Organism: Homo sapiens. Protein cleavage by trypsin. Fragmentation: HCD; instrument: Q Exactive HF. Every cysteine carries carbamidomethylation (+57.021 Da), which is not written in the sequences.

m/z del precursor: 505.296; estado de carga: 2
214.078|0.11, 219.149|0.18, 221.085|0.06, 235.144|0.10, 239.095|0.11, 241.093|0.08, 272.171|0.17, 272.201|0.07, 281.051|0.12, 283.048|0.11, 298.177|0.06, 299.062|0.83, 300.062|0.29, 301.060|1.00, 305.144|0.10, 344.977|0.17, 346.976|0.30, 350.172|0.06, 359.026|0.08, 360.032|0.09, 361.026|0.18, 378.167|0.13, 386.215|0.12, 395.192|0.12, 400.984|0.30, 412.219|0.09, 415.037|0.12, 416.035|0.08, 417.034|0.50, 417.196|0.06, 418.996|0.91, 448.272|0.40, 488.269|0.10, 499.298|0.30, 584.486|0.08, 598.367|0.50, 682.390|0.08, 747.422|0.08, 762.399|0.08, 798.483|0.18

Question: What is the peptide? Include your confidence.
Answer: NPK[Lactyl]VLNPR [90%]

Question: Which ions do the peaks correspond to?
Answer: y2 272.171 | y3 386.215 | b3-NH3 395.192 | b3 412.219 | y7²⁺ 448.272 | y4 499.298 | y5 598.367 | y6 798.483

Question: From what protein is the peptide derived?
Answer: RNA-binding protein NOB1 (NOB1, Q9ULX3), residues 313 to 320.